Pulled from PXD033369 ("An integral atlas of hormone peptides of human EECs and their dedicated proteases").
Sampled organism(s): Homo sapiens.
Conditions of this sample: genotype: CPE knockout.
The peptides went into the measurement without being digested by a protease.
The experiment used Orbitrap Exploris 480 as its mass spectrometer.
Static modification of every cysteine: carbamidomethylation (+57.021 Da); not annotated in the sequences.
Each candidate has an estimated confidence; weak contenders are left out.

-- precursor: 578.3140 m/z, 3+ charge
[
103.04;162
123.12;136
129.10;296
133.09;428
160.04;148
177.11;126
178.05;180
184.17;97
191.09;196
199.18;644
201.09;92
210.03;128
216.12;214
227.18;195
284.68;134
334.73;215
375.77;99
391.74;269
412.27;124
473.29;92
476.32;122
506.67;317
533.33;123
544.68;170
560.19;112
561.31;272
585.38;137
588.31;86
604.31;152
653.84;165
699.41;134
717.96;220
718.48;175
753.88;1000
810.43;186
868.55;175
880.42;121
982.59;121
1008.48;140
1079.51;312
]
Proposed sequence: IIAEVKAQYEDIANR
Probability: 0.99
Formula: C76H125N21O25; Theoretical neutral mass: 1731.9155 Da; Precursor mass error: +2.7 ppm; Intensity explained: 38%; Bonds covered: 9 of 14; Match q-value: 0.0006; Precursor neutral mass: 1731.920 Da
Peak annotations:
  199.18 a(2)
  227.18 b(2)
  473.29 y(4)
  588.31 y(5)
  604.31 y(10)++
  653.84 y(11)++
  753.88 y(13)++
  810.43 y(14)++
  880.42 y(7)
  1008.48 y(8)
  1079.51 y(9)